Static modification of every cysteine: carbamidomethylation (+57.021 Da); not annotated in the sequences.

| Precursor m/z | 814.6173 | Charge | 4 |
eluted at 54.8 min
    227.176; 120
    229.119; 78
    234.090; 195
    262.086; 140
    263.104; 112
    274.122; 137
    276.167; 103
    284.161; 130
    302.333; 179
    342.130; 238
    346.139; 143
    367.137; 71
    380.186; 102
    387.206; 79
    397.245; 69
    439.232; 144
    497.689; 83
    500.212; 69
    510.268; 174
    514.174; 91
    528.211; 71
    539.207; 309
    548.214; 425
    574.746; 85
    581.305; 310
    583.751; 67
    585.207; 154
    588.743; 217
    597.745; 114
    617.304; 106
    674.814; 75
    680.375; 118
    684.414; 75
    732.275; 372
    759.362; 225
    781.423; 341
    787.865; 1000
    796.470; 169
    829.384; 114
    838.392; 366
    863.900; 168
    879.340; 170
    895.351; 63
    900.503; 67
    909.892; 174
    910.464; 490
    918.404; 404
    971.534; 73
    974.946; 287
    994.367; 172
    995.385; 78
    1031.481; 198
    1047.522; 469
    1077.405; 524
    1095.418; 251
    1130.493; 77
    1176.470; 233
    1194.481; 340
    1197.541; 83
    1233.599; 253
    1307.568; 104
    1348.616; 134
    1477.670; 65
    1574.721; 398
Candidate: NDHM(+15.99)AFFDTVILCTPEDWHETVAAYTR, probability 99%
Chemical formula: C144H207N37O46S2
Calculated mass: 3254.4437 Da
Precursor error: -1.1 ppm
Bond coverage: 23 of 26
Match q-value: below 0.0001
Observed mass: 3254.440 Da
Peak labels: 227.176 int IL; 234.090 int CT-CO; 262.086 int CT; 263.104 int FD; 274.122 int LC; 276.167 y2; 342.130 int PED; 367.137 b3; 387.206 int ILC; 439.232 y3; 497.689 b8^2+; 510.268 y4; 514.174 b4; 528.211 int PEDW; 539.207 b9-H2O^2+; 548.214 b9^2+; 581.305 y5; 585.207 b5; 588.743 b10-H2O^2+; 597.745 b10^2+; 617.304 y10^2+; 674.814 y11^2+; 680.375 y6; 732.275 b6; 781.423 y7; 787.865 y13^2+; 829.384 y14-H2O^2+; 838.392 y14^2+; 879.340 b7; 909.892 y15-NH3^2+; 910.464 y8; 918.404 y15^2+; 974.946 y16^2+; 994.367 b8; 1031.481 y17^2+; 1047.522 y9; 1077.405 b9-H2O; 1095.418 b9; 1130.493 b10-CH4SO; 1176.470 b10-H2O; 1194.481 b10; 1233.599 y10; 1307.568 b11; 1348.616 y11; 1477.670 y12; 1574.721 y13

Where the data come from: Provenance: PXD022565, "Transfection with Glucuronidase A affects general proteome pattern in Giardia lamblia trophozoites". Sample species: Giardia duodenalis assemblage B. Sample details: strain: WBC6; material: trophozoites; genotype: wild type (untransfected); medium: modified TYI-S-33. Digestion protease: trypsin. Mass spectrometer Q Exactive HF, fragmentation HCD.